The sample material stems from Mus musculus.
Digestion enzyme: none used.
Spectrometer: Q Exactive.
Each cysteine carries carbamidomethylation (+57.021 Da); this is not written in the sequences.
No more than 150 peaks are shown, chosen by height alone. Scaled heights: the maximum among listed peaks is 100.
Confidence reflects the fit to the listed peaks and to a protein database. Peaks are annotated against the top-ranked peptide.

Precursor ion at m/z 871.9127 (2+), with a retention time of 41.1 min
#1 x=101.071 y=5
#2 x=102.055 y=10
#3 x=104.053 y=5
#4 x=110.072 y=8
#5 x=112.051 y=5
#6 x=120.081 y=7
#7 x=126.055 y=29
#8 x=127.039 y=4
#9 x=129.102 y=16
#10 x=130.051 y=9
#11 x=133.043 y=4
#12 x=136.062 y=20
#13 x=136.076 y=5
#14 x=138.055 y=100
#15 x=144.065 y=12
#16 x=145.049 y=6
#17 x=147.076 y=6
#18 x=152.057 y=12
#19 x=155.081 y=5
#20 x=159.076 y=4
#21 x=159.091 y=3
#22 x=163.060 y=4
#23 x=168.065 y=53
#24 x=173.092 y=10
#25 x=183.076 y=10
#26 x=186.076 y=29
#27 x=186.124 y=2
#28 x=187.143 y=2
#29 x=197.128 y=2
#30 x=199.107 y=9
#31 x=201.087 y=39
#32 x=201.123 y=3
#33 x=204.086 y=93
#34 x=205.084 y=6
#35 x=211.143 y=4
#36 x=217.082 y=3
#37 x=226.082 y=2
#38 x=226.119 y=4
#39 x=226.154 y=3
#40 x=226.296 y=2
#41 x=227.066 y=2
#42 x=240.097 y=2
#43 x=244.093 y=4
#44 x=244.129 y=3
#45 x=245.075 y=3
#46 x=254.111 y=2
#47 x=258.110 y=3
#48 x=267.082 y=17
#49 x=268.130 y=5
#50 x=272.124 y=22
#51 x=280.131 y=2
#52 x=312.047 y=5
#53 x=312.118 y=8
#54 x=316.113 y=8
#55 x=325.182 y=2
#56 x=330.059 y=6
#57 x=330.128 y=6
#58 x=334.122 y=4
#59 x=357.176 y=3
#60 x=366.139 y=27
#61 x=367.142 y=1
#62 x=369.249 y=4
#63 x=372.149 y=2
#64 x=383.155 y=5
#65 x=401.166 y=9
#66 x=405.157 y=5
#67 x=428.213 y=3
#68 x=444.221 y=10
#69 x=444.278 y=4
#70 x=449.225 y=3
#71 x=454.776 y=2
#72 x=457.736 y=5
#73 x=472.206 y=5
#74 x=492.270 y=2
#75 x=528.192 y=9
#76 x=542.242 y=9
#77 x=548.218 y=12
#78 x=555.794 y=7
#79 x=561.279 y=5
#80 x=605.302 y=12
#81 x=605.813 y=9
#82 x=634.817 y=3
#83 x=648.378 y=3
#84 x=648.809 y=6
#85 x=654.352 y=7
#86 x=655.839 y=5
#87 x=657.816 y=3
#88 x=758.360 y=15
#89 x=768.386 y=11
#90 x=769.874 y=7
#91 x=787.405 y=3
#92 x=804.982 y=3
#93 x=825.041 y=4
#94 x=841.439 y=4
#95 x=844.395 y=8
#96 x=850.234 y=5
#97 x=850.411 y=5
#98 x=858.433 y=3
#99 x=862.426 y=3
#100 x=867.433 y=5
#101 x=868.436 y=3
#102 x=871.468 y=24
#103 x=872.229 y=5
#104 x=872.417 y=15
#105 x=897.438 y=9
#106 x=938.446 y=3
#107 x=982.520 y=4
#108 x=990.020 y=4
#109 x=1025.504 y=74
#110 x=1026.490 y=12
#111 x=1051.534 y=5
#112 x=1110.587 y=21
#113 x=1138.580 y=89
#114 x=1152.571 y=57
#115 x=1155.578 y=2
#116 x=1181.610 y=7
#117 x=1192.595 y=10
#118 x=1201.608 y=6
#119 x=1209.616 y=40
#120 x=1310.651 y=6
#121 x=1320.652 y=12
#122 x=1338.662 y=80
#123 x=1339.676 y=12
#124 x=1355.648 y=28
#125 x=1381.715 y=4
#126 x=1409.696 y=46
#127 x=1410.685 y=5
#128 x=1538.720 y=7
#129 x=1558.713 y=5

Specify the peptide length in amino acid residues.
It contains 16 residues.

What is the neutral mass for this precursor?
Evaluating 2 × (m/z − 1.00728) gives 1741.811 Da.

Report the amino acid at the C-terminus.
D, aspartate.

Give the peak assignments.
* 101.071 = imm. Q
* 102.055 = imm. E
* 159.076 = b2
* 205.084 = y2
* 254.111 = int AEA-H2O
* 272.124 = int AEA
* 312.118 = int EAE-H2O
* 316.113 = y3-H2O
* 330.128 = int EAE
* 334.122 = y3
* 357.176 = int LNE
* 372.149 = int NEQ
* 401.166 = int AEAE
* 405.157 = y4
* 444.221 = b4
* 449.225 = b8++
* 561.279 = b10-NH3++
* 605.302 = b11++
* 654.352 = b6
* 768.386 = b7
* 769.874 = b14++
* 897.438 = b8
* 1025.504 = b9
* 1110.587 = a10
* 1138.580 = b10
* 1192.595 = b11-NH3
* 1209.616 = b11
* 1320.652 = b12-H2O
* 1338.662 = b12
* 1339.676 = b12 isotope
* 1409.696 = b13
* 1538.720 = b14

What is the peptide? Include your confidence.
SAERPLNEQIAEAEAD [99%]